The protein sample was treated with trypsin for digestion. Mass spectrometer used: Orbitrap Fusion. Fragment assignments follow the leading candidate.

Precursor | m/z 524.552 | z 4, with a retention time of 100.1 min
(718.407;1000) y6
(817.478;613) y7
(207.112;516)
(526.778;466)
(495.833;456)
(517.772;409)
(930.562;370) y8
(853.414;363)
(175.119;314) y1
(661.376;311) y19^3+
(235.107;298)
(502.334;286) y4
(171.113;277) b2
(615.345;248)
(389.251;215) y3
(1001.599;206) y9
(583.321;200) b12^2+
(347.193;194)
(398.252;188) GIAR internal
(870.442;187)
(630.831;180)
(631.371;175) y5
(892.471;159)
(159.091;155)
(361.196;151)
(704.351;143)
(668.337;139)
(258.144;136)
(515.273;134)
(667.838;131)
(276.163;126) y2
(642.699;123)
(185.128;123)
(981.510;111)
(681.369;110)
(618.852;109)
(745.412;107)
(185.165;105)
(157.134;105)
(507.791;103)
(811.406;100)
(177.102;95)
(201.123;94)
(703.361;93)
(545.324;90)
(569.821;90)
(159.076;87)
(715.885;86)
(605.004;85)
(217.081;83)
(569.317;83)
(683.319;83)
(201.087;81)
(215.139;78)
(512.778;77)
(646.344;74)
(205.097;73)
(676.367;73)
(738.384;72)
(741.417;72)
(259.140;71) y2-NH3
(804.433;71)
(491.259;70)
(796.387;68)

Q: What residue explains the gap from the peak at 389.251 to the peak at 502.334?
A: The peaks are 113.083 apart, matching leucine or isoleucine (L/I) with residue mass 113.084.

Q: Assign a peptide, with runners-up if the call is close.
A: {"IGIARPGEGDKALVSELLTR": 0.99}

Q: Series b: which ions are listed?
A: b2 and b12.

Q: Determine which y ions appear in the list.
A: y1, y2, y3, y4, y5, y6, y7, y8, y9 and y19.